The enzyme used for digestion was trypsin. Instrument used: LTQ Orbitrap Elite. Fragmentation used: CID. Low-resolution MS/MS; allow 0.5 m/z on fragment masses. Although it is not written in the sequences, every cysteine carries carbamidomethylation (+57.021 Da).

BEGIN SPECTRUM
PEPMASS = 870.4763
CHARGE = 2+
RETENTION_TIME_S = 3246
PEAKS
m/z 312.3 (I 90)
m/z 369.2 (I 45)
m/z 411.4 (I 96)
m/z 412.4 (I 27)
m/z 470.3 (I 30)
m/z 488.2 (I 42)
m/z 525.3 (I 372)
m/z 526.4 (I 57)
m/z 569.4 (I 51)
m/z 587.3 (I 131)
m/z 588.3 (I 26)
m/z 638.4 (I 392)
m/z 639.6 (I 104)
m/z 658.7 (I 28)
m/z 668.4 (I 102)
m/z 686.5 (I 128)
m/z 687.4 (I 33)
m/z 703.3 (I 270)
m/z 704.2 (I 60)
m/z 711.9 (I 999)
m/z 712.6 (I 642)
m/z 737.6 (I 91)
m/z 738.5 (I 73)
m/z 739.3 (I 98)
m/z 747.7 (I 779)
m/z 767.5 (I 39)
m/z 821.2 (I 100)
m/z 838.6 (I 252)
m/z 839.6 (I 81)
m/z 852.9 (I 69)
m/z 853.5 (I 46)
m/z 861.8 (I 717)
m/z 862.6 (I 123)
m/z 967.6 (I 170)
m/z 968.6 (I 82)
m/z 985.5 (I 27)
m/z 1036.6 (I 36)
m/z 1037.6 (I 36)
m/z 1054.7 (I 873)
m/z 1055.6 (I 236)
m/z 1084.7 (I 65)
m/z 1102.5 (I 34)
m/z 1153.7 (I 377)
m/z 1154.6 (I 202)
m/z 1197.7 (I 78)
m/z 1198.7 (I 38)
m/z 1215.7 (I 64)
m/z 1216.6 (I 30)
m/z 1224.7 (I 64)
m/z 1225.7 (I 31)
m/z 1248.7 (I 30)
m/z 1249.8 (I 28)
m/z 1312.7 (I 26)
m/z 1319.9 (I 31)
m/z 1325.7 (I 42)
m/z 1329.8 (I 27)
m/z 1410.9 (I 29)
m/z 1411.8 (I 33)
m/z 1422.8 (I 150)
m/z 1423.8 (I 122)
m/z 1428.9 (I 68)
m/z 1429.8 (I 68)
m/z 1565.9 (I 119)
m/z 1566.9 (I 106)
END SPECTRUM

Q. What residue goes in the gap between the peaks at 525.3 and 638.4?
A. It works out to 113.1, which fits leucine or isoleucine (L/I) (residue mass 113.1).

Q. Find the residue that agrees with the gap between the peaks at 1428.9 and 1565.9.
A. For a gap of 137.0, the match is histidine (H), with residue mass 137.1.

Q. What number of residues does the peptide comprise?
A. Number of residues: 16.

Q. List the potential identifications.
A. {"VFAPTAVSETVLNVHR": "99%"}

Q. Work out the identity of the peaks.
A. 312.3 (y2); 411.4 (y3); 412.4 (y3 M+1); 525.3 (y4); 526.4 (y4 M+1); 569.4 (b6-H2O); 587.3 (b6); 588.3 (b6 M+1); 638.4 (y5); 639.6 (y5 M+1); 668.4 (b7-H2O); 686.5 (b7); 687.4 (b7 M+1); 711.9 (y13^2); 737.6 (y6); 747.7 (y14^2); 821.2 (y15^2); 838.6 (y7); 839.6 (y7 M+1); 861.8 (prec-H2O^2); 967.6 (y8); 968.6 (y8 M+1); 985.5 (b10-H2O); 1036.6 (y9-H2O); 1037.6 (y9-NH3); 1054.7 (y9); 1055.6 (y9 M+1); 1084.7 (b11-H2O); 1102.5 (b11); 1153.7 (y10); 1154.6 (y10 M+1); 1197.7 (b12-H2O); 1215.7 (b12); 1216.6 (b12 M+1); 1224.7 (y11); 1225.7 (y11 M+1); 1312.7 (b13-NH3); 1325.7 (y12); 1329.8 (b13); 1410.9 (b14-H2O); 1411.8 (b14-NH3); 1422.8 (y13); 1423.8 (y13 M+1); 1428.9 (b14); 1429.8 (b14 M+1); 1565.9 (b15); 1566.9 (b15 M+1)

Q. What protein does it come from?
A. Phosvitin (A0A8C7SMI0), residues 112 to 127 (other genes whose proteins hold it: 28).

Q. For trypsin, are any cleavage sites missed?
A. Zero.

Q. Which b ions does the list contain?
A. b6, b7, b11, b12, b13, b14 and b15.

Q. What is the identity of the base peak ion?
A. What appears at m/z 711.9 is y13^2, namely the last 13 residues (PTAVSETVLNVHR), charge 2+.